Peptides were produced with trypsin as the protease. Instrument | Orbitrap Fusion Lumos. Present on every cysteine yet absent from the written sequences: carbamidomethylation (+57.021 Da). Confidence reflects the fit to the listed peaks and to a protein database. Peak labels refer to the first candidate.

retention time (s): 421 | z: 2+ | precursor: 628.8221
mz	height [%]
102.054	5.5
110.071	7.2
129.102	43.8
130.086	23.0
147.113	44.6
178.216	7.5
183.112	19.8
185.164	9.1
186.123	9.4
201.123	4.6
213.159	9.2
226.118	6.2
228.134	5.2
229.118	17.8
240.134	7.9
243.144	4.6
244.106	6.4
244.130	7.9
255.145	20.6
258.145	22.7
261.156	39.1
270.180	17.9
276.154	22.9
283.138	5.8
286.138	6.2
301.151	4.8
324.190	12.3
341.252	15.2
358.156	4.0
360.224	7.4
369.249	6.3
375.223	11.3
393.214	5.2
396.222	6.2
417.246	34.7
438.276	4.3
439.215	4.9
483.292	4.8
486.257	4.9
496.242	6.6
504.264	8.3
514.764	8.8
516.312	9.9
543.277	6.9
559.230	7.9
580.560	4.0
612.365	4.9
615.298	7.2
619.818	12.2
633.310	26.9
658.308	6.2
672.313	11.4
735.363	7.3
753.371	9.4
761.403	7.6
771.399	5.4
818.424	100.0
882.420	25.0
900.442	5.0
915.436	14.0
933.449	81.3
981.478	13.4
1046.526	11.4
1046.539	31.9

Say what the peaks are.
{"immonium E": 102.054, "y1-H2O": 129.102, "y1-NH3": 130.086, "y1": 147.113, "a2": 183.112, "int VL-CO": 185.164, "int GK": 186.123, "int LD-CO": 201.123, "int VL": 213.159, "int LD": 229.118, "y2-H2O": 258.145, "y2": 276.154, "int LDG": 286.138, "int DGK": 301.151, "b3": 324.190, "y3": 375.223, "b4": 439.215, "y4-H2O": 486.257, "b5": 496.242, "y4": 504.264, "y9-H2O++": 514.764, "y5-H2O": 615.298, "p-H2O++": 619.818, "y5": 633.310, "b7-H2O": 735.363, "b7": 753.371, "y6": 761.403, "y7": 818.424, "b8": 882.420, "y8-H2O": 915.436, "y8": 933.449, "b9": 981.478, "y9": 1046.539}

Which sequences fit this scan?
[Gln->pyro-Glu]-QVLDGKEEVEK
Probability: 0.99

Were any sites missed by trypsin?
Cleavage did not occur after K6; the total is 1.

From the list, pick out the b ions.
b3, b4, b5, b7, b8 and b9.